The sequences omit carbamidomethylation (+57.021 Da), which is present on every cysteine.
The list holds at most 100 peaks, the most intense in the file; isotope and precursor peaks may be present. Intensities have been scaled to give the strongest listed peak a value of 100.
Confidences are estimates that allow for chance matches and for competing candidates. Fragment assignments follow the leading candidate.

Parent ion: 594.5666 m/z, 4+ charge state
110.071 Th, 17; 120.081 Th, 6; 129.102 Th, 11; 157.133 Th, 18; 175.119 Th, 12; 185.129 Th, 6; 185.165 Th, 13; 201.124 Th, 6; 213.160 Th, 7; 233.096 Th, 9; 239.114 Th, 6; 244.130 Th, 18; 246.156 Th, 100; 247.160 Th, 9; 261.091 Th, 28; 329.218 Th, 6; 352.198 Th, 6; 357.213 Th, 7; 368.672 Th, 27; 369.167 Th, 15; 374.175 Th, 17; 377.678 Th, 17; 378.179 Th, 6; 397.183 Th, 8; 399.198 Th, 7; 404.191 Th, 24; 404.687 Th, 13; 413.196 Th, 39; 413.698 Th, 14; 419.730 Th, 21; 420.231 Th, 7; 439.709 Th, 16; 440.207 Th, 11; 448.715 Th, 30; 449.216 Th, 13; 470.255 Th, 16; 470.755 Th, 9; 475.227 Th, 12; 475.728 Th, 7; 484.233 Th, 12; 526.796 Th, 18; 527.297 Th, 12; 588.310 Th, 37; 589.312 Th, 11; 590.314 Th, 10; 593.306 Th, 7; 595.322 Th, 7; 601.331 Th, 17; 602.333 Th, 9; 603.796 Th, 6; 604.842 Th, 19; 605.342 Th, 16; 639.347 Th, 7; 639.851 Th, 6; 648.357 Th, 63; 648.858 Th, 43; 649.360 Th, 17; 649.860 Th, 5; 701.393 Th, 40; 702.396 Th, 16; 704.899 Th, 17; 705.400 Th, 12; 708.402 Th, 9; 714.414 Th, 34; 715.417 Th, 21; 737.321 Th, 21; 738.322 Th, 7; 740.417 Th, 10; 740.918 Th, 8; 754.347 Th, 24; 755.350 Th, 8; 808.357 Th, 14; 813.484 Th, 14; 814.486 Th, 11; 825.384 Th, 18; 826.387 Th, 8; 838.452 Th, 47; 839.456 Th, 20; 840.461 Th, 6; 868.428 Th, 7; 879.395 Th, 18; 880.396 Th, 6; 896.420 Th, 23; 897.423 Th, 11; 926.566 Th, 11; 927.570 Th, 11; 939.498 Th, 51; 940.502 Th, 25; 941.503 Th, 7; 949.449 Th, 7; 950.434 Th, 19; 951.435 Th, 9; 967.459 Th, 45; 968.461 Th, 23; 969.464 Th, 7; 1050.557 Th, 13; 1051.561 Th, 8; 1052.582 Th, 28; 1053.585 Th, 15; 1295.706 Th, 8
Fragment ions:
imm H: 110.071
internal AI-CO: 157.133
y1+: 175.119
internal AI: 185.129
internal VL-CO: 185.165
internal IS: 201.124
internal VL: 213.160
internal TH: 239.114
internal SGV: 244.130
y2+: 246.156
y2+ M+1: 247.160
internal LTH: 352.198
internal ISGV: 357.213
b6-H2O++: 368.672
b6-NH3++: 369.167
b6++: 377.678
b6++ M+1: 378.179
b3-NH3+: 397.183
b7-H2O++: 404.191
b7-NH3++: 404.687
b7++: 413.196
b7++ M+1: 413.698
y7++: 419.730
y7++ M+1: 420.231
b8-H2O++: 439.709
b8-H2O++ M+1: 440.207
b8++: 448.715
b8++ M+1: 449.216
y8++: 470.255
y8++ M+1: 470.755
b9-H2O++: 475.227
b9-H2O++ M+1: 475.728
b9++: 484.233
y9++: 526.796
y9++ M+1: 527.297
y5+: 588.310
y5+ M+1: 589.312
b12-H2O++: 603.796
y11++: 604.842
y11++ M+1: 605.342
y12-H2O++: 639.347
y12-H2O++ M+1: 639.851
y12++: 648.357
y12++ M+1: 648.858
y12++ M+2: 649.360
y12++ M+3: 649.860
y6+: 701.393
y6+ M+1: 702.396
y13++: 704.899
y13++ M+1: 705.400
b6-NH3+: 737.321
b6-NH3+ M+1: 738.322
y14++: 740.417
y14++ M+1: 740.918
b6+: 754.347
b6+ M+1: 755.350
b7-NH3+: 808.357
b7+: 825.384
b7+ M+1: 826.387
y7+: 838.452
y7+ M+1: 839.456
y7+ M+2: 840.461
a8+: 868.428
b8-NH3+: 879.395
b8-NH3+ M+1: 880.396
b8+: 896.420
b8+ M+1: 897.423
y8+: 939.498
y8+ M+1: 940.502
y8+ M+2: 941.503
b9-H2O+: 949.449
b9-NH3+: 950.434
b9-NH3+ M+1: 951.435
b9+: 967.459
b9+ M+1: 968.461
b9+ M+2: 969.464
y9+: 1052.582
y9+ M+1: 1053.585
y12+: 1295.706
Likeliest peptide: QERPQDAAAISGVLTHINLDAR - very high
Mods: none
Theoretical neutral mass: 2374.2353 Da
Error: +0.8 ppm
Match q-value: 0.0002
Measured neutral mass: 2374.237 Da

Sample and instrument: Proteins were digested with trypsin. How were the spectra acquired? On Orbitrap Exploris 480, using HCD.